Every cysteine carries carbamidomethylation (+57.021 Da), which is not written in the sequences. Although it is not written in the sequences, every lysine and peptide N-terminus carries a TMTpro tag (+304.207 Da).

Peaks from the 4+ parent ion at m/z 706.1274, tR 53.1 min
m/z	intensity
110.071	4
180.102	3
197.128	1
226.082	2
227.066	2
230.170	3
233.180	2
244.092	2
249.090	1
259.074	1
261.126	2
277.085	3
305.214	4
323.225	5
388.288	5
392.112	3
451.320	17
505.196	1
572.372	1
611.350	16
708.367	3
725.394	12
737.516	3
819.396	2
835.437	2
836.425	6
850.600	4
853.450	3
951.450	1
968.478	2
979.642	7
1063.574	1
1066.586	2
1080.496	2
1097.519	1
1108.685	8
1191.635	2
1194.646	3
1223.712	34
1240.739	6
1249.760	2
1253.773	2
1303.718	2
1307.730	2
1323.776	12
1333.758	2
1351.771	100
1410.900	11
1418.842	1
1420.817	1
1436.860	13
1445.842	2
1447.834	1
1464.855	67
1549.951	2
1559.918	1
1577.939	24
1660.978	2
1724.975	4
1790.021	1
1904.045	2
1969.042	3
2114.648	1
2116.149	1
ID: KLEEDQIIM(ox)EDQNCK
Assignment confidence: 0.99
Error: -0.5 ppm
Intensity explained: 84%
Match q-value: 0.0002
Protein match: Myosin-9 (Myh9, Q62812)
Protein positions: 975-989
Taxon: Rattus norvegicus
Precursor neutral mass: 2820.480 Da
Order not fixed by the main ion series: none
Marked peaks: {"int DQ": 244.092, "int M(ox)E-CO": 249.090, "int M(ox)E-H2O": 259.074, "int IM(ox)": 261.126, "int M(ox)E": 277.085, "intact tag": 305.214, "int M(ox)ED": 392.112, "y1": 451.320, "int IM(ox)ED": 505.196, "y2": 611.350, "y3-NH3": 708.367, "y3": 725.394, "b1": 737.516, "y4-H2O": 835.437, "y4-NH3": 836.425, "b2": 850.600, "y4": 853.450, "y5-NH3": 951.450, "y5": 968.478, "b3": 979.642, "y6-NH3": 1080.496, "y6": 1097.519, "b4": 1108.685, "b5": 1223.712, "a6": 1323.776, "b6-H2O": 1333.758, "b6": 1351.771, "a7": 1436.860, "b7-NH3": 1447.834, "b7": 1464.855, "a8": 1549.951, "b8-H2O": 1559.918, "b8": 1577.939, "b9-CH4SO": 1660.978, "b9": 1724.975, "b10-CH4SO": 1790.021, "b11": 1969.042}

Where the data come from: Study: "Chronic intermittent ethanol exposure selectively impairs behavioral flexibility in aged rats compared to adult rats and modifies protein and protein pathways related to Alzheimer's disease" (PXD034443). The biological source of the sample is Rattus norvegicus. Protease for the digest: trypsin. What were the spectra measured on? Q Exactive HF.